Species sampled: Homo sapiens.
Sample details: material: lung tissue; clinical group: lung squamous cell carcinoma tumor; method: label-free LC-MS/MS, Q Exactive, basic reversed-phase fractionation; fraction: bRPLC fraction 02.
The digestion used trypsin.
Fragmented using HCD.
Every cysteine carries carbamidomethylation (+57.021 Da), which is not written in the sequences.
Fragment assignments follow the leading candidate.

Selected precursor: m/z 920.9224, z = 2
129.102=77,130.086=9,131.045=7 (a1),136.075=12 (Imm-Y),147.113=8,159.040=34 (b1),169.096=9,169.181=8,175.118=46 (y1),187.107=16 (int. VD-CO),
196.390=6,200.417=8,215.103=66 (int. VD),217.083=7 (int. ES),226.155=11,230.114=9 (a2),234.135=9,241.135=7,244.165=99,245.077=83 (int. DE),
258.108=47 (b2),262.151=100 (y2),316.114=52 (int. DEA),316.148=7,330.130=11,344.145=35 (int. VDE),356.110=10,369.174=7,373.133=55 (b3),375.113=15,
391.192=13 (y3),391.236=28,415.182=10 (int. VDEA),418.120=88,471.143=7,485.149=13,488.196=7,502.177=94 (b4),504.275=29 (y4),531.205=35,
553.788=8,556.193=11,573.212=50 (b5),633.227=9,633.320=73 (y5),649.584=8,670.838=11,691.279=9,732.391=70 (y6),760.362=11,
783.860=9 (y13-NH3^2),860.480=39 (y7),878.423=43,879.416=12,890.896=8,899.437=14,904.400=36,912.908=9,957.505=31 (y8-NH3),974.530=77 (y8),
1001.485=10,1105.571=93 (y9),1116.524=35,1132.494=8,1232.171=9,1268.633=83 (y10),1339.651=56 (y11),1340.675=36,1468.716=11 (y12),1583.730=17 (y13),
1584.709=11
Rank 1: (+43.01)-DVDEAYMNKVELESR (confidence 0.99)
PTMs: carbamylation on the N-terminus
Formula: C76H121N21O30S
Calculated mass: 1839.8309 Da
Error: -0.4 ppm
Matched intensity: 63%
Bond coverage: 14 of 14
Protein: Keratin, type II cytoskeletal 8 (KRT8, P05787)
Taxon: Homo sapiens
Measured neutral mass: 1839.830 Da
Residues whose order the peaks leave open: none